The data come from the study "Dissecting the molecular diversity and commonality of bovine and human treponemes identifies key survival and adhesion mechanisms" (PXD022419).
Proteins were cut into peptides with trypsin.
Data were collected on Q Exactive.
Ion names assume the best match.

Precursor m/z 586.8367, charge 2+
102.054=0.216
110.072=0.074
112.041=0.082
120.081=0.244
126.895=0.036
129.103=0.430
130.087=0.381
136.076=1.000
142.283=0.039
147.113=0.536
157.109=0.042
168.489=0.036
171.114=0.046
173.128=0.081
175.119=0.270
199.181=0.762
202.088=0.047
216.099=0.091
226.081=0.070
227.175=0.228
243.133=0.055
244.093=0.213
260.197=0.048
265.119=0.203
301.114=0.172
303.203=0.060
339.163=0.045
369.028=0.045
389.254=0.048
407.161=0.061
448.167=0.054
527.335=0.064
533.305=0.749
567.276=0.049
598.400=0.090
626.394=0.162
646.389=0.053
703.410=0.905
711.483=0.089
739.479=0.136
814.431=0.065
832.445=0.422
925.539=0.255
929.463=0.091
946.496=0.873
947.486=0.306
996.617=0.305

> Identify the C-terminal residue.
Arginine [R].

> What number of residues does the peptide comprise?
Length: 11 residues.

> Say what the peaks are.
y7 at 703.410; y9 at 946.496; a2 at 199.181; y5 at 533.305; y8 at 832.445; y1 at 175.119; b2 at 227.175; immonium E at 102.054; internal NE at 244.093; internal NEG at 301.114; y9-NH3 at 929.463; internal NE-CO at 216.099; internal NE-H2O at 226.081; y6 at 646.389; y3 at 389.254; internal GI at 171.114; y1-H2O at 157.109

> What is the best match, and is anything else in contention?
1. LLNEGIGSTIR (prob. 99%)

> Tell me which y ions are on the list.
y1, y3, y5, y6, y7, y8 and y9.

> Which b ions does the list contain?
b2.